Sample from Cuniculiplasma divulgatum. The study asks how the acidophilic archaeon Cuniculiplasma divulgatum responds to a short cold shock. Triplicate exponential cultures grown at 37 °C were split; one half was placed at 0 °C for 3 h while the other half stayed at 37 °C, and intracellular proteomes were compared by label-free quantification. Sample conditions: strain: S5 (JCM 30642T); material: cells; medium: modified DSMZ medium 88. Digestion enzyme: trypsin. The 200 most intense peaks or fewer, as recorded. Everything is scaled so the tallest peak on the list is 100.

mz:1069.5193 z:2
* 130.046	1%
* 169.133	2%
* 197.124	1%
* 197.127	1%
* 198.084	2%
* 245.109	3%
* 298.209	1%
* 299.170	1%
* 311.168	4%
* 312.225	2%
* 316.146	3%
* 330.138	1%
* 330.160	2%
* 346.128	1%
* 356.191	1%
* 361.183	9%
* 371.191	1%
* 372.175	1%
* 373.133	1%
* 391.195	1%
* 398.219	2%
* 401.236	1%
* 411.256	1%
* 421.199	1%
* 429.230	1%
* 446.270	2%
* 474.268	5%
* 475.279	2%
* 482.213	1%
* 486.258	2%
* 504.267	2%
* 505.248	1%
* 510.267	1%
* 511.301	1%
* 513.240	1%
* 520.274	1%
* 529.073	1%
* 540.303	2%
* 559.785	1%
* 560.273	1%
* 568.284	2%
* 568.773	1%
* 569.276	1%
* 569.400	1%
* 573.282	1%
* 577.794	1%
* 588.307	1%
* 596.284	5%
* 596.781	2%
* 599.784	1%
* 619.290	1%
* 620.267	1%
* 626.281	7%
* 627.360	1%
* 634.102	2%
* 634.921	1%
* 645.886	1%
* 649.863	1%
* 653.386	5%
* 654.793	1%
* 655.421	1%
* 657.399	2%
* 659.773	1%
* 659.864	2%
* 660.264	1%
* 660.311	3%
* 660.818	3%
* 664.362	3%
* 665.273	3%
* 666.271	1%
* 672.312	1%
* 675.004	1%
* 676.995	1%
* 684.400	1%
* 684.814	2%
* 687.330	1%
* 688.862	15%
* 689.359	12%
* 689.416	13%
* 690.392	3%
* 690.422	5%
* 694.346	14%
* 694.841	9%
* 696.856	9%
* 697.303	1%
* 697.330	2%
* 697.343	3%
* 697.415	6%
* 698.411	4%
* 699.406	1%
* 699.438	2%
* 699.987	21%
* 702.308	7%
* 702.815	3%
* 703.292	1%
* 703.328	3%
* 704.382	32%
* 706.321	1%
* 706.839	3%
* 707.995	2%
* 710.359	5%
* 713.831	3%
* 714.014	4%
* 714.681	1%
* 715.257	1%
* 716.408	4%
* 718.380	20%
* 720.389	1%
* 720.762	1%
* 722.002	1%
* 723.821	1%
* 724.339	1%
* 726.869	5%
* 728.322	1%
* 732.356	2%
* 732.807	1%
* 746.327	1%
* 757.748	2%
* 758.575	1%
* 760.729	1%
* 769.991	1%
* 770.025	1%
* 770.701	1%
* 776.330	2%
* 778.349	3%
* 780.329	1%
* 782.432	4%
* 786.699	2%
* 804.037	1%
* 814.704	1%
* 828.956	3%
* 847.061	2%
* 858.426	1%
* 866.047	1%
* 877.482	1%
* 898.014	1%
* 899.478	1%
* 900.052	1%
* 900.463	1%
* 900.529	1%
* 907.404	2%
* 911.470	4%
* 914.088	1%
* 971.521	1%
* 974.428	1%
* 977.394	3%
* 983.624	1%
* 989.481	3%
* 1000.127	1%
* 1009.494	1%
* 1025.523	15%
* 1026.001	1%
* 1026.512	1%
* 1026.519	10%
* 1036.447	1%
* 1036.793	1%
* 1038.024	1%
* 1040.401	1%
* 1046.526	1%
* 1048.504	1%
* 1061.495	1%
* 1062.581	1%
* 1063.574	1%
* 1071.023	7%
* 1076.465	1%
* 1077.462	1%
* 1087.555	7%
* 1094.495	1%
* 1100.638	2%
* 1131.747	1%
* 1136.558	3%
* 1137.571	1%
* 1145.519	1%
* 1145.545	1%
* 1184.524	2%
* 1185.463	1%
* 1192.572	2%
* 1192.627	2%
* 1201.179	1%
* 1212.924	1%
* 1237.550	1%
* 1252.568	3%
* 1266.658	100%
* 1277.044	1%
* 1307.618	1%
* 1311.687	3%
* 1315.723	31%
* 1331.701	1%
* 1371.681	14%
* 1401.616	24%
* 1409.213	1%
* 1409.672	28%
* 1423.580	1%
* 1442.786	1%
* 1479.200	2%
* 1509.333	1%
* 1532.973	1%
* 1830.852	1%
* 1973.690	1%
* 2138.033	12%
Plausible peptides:
1. M(ox)PETQSGTEVYNTDPLIVK: 60%
Precursor neutral mass: 2137.024 Da
Ions assigned: y5 (569.400) | y9 (1062.581) | b9 (977.394) | b10 (1076.465) | b6-CH4SO (626.281) | precursor (2138.033) | b10 13C (1077.462)